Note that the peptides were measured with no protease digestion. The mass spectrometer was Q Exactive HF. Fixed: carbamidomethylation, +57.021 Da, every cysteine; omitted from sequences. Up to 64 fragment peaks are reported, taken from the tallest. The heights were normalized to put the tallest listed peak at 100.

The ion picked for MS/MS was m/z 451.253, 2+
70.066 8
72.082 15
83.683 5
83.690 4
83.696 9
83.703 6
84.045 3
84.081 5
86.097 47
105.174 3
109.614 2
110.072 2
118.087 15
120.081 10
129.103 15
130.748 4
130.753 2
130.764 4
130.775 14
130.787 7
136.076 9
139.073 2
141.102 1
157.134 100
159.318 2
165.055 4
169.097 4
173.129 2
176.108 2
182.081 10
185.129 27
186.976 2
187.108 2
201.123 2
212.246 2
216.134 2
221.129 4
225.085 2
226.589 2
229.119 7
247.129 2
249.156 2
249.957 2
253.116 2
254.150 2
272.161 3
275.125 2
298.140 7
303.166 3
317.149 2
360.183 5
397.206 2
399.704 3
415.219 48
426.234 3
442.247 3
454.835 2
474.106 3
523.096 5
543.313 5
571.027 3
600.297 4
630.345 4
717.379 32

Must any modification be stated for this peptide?
No, none.

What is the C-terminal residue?
V (valine).

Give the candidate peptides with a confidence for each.
ALSSKPAEV
Reliability: 99%
Other candidates: nothing close

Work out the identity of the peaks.
70.07 -> immonium P, 72.08 -> immonium V, 84.05 -> immonium E-H2O, 84.08 -> immonium K-NH3, 86.10 -> immonium L/I, 118.09 -> y1, 141.10 -> internal-PA-CO, 157.13 -> a2, 169.10 -> internal-PA, 173.13 -> internal-LS-CO, 185.13 -> b2, 201.12 -> internal-LS, 216.13 -> internal-SK, 229.12 -> y2-H2O, 247.13 -> y2, 254.15 -> b3-H2O, 272.16 -> b3, 298.14 -> internal-PAE, 303.17 -> internal-SSK, 397.21 -> y4-H2O, 415.22 -> y4, 426.23 -> internal-KPAE, 442.25 -> p-H2O^2, 543.31 -> y5, 630.35 -> y6, 717.38 -> y7